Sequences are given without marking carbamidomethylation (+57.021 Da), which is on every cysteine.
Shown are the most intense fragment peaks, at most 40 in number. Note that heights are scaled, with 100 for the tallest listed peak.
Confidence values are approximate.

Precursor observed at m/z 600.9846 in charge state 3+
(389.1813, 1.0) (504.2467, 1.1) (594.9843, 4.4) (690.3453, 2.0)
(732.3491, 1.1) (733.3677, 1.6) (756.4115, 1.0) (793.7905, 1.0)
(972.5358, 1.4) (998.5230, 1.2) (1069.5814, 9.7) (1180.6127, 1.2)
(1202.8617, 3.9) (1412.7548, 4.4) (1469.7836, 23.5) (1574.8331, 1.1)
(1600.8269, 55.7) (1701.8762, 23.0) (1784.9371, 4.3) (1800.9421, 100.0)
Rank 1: VTMGK[+86.0368]EPPHLMSIFK 0.40 or none of these 0.60
Precursor neutral mass: 1799.932 Da
Marked peaks:
b4 389.1813
int. TMGK[+86.0368] 504.2467
p-H2O³⁺ 594.9843
b6 732.3491
y8 972.5358
y9 1069.5814
y10-H2O 1180.6127
y11 1412.7548
y12 1469.7836
y13 1600.8269
y14 1701.8762
p 1800.9421

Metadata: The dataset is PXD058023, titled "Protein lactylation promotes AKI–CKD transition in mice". organism=Mus musculus. Sample conditions: material: kidney. Digestion of the proteins employed trypsin. Recorded on timsTOF Pro. Charge deconvolution was applied to those fragments whose charge was readable.